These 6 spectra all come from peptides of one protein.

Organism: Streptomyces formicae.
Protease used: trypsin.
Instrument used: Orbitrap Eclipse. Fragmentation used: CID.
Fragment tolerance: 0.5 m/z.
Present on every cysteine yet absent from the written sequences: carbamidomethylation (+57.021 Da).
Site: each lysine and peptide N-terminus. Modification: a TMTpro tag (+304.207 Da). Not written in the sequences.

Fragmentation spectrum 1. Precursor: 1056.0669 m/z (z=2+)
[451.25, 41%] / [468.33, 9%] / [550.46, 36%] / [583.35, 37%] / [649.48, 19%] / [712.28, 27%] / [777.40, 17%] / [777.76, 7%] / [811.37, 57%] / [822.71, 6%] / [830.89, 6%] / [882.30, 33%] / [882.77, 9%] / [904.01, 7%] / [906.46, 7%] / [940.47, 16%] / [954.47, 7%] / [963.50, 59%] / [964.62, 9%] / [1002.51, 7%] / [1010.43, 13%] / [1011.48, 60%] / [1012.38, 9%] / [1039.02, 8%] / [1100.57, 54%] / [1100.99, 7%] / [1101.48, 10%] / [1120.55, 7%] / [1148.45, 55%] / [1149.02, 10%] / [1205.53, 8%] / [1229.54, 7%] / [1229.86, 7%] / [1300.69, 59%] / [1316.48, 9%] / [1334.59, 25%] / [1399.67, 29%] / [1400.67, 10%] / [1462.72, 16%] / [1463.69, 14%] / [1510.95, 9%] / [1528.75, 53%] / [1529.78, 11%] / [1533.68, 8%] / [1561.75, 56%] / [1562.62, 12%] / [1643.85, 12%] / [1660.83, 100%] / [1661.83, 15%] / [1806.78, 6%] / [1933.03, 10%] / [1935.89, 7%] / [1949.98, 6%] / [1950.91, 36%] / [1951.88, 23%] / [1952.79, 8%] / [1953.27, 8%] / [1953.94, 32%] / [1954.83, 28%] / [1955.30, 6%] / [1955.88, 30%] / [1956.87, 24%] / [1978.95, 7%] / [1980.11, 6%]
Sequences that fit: {"YDEVAEHGEQVVK": "secure, 99%"}
Matched peaks: 1660.83 b12; 1011.48 b6; 1300.69 y9; 963.50 y6; 811.37 b4; 1561.75 b11; 1148.45 b7; 1100.57 y7; 1528.75 y11; 451.25 y1; 583.35 b2; 550.46 y2; 882.30 b5; 1399.67 y10; 712.28 b3; 1334.59 b9; 649.48 y3; 777.40 y4; 1462.72 b10; 1661.83 b12 13C; 1463.69 b10 13C; 1562.62 b11 13C; 1643.85 y12; 1529.78 y11 13C; 1400.67 y10 13C; 964.62 y6 13C; 468.33 b1; 1012.38 b6 13C; 1316.48 b9-H2O; 1205.53 b8; 1533.68 a11; 1120.55 a7; 906.46 y5; 1229.54 y8; 830.89 b12^2

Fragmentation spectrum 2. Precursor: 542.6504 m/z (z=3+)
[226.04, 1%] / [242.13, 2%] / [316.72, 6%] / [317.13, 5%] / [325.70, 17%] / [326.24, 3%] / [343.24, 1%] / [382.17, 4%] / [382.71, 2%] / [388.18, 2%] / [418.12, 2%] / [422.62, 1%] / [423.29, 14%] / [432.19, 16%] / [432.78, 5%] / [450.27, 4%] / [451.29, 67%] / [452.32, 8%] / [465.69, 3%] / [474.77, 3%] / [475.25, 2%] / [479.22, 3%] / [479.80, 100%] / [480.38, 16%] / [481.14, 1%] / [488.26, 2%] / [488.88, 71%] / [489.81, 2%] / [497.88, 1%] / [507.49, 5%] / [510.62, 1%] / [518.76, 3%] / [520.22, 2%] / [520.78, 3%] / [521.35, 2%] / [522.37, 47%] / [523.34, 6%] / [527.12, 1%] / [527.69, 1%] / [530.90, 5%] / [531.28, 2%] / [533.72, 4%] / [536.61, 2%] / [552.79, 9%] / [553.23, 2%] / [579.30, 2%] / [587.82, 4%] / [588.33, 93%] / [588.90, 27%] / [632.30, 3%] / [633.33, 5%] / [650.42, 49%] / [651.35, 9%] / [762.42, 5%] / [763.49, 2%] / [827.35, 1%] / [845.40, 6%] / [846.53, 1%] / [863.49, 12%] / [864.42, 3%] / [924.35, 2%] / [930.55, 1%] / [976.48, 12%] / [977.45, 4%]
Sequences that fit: {"EAQETIQAK": "secure, 99%"}
Matched peaks: 479.80 b6-H2O^2; 588.33 b8^2; 488.88 b6^2; 451.29 y1; 650.42 y3; 522.37 y2; 325.70 y3^2; 432.19 b5^2; 423.29 b5-H2O^2; 976.48 b6; 863.49 b5; 651.35 y3 13C; 452.32 y1 13C; 845.40 b5-H2O; 523.34 y2 13C; 633.33 b3; 762.42 b4; 977.45 b6 13C; 846.53 b5-H2O 13C

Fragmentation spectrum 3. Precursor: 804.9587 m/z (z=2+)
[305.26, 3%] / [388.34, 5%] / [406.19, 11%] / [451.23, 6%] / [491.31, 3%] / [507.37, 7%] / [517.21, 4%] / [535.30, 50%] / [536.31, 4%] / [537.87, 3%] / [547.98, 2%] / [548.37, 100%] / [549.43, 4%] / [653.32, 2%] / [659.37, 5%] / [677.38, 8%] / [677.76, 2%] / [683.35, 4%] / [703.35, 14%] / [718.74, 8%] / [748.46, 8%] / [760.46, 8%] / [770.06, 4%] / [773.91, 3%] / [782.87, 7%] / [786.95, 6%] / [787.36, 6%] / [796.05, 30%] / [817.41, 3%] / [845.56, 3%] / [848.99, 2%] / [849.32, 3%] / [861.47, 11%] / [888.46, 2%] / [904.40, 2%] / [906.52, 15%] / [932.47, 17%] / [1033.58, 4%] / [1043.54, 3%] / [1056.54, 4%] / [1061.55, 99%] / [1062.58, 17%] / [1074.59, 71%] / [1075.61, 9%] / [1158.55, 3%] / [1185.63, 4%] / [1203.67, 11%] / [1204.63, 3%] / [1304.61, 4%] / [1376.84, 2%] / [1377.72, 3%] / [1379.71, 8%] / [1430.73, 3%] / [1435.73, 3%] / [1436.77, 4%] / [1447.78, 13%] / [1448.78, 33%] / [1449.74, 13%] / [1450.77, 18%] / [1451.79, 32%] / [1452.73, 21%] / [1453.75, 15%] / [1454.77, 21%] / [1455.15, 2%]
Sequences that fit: {"TEPAGTAEPK": "secure, 99%"}
Matched peaks: 548.37 y2; 1061.55 b8; 1074.59 y8; 535.30 b2; 796.05 precursor-H2O^2; 932.47 b7; 1062.58 b8 13C; 906.52 y6; 703.35 b4; 1203.67 y9; 406.19 b1; 861.47 b6; 1075.61 y8 13C; 677.38 y3; 760.46 b5; 748.46 y4; 507.37 a2; 451.23 y1; 659.37 y3-H2O; 549.43 y2 13C; 1185.63 y9-H2O; 1056.54 y8-H2O; 1033.58 a8; 517.21 b2-H2O; 536.31 b2 13C; 1204.63 y9 13C; 537.87 y8^2; 1043.54 b8-H2O; 1158.55 b9; 888.46 y6-H2O

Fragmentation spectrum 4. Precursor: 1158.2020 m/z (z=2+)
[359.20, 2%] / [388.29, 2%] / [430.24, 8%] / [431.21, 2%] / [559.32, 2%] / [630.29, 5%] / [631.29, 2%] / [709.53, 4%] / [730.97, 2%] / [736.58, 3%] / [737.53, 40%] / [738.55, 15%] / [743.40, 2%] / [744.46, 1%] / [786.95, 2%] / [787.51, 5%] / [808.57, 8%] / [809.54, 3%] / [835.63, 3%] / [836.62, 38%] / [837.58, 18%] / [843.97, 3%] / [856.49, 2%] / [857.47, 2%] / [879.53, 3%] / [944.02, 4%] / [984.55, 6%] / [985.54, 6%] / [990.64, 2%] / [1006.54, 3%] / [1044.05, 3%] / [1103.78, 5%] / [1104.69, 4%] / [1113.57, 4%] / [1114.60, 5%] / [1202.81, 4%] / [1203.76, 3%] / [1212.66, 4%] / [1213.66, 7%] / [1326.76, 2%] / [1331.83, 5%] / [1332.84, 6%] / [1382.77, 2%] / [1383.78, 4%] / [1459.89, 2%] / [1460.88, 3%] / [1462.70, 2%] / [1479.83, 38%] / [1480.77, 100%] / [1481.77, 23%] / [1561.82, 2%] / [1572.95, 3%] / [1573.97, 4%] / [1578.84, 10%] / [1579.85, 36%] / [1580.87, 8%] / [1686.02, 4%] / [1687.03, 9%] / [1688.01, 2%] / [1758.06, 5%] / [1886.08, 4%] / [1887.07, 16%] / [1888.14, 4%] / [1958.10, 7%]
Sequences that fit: {"KVPGIVEQLIAEAPSR": "secure, 99%"}
Matched peaks: 737.53 b1; 1479.83 y14; 836.62 b2; 837.58 b2 13C; 738.55 b1 13C; 1578.84 y15; 430.24 y4; 808.57 a2; 984.55 y9; 1103.78 b5; 1331.83 b7; 630.29 y6; 709.53 a1; 1212.66 y11; 1886.08 b12; 1104.69 b5 13C; 1686.02 b10; 1113.57 y10; 1202.81 b6; 1203.76 b6 13C; 1572.95 b9; 431.21 y4 13C; 743.40 y7; 786.95 b9^2; 631.29 y6 13C; 856.49 y8; 559.32 y5; 1459.89 b8; 359.20 y3; 1561.82 y15-NH3; 1382.77 y13; 990.64 b4

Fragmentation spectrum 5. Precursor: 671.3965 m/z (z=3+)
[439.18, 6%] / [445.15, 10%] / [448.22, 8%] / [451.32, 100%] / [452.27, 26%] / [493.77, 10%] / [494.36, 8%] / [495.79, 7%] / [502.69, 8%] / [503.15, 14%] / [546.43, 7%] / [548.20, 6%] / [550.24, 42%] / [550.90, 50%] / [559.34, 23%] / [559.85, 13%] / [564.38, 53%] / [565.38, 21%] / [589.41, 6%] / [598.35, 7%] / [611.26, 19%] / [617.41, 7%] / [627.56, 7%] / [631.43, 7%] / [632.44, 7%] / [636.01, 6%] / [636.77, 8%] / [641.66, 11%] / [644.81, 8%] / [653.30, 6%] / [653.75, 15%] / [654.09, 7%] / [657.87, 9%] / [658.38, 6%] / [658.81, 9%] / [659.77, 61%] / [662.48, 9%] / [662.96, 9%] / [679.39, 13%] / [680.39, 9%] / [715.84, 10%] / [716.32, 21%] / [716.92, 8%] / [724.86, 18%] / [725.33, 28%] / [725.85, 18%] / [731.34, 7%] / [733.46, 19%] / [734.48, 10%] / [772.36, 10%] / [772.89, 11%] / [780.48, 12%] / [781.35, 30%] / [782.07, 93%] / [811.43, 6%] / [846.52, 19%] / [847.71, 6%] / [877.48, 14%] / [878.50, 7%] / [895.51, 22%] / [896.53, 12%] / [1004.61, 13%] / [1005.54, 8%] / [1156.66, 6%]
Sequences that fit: {"VTEVLGTLDTDLK": "secure, 99%"}
Matched peaks: 451.32 y1; 564.38 y2; 550.24 b8-H2O^2; 781.35 b12^2; 559.34 b8^2; 895.51 y5; 565.38 y2 13C; 733.46 b4; 846.52 b5; 724.86 b11^2; 877.48 y5-H2O; 679.39 y3; 1004.61 b7; 780.48 y4; 896.53 y5 13C; 493.77 b7-H2O^2; 734.48 b4 13C; 715.84 b11-H2O^2; 448.22 y5^2; 1005.54 b7 13C; 495.79 y6-H2O^2; 631.43 y9-H2O^2; 847.71 b5 13C; 658.38 b10-H2O^2

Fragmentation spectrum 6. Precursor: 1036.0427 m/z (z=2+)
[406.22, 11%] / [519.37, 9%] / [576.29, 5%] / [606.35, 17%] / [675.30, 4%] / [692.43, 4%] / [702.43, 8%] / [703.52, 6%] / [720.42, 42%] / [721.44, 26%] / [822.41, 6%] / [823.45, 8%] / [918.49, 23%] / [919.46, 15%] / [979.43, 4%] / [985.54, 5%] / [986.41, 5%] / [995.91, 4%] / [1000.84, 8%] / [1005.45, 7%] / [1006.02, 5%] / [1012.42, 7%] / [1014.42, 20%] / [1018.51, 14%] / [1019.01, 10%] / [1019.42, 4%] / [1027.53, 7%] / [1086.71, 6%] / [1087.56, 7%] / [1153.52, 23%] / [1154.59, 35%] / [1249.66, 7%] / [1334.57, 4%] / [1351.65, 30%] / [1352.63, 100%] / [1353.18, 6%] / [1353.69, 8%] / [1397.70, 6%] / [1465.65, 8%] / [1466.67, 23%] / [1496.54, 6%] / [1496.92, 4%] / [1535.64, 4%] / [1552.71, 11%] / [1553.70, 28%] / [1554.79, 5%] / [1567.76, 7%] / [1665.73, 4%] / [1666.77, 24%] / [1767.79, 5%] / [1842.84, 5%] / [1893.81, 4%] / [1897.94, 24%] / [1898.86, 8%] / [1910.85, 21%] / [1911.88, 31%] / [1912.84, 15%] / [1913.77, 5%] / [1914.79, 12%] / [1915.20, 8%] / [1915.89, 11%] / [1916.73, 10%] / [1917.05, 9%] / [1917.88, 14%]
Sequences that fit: {"TLSNPTPAYFVAGSADR": "secure, 99%"}
Matched peaks: 720.42 b4; 1351.65 y13; 721.44 b4 13C; 918.49 b6; 1153.52 y11; 606.35 b3; 919.46 b6 13C; 406.22 b1; 1552.71 y15; 519.37 b2; 702.43 b4-H2O; 1465.65 y14; 1249.66 b9; 1086.71 b8; 822.41 y8; 985.54 y9; 576.29 y6; 1535.64 y15-NH3; 1665.73 y16; 692.43 a4; 1334.57 y13-NH3; 675.30 y7

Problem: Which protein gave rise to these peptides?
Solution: Heparin binding hemagglutinin HbhA (KY5_3754c, A0A291QAW6).

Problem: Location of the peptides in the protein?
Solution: TLSNPTPAYFVAGSADR (10-26), KVPGIVEQLIAEAPSR (33-48), EAQETIQAK (70-78), VTEVLGTLDTDLK (79-91), YDEVAEHGEQVVK (119-131), TEPAGTAEPK (166-175).

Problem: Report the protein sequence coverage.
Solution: In residues: 78 of 207, or 38%.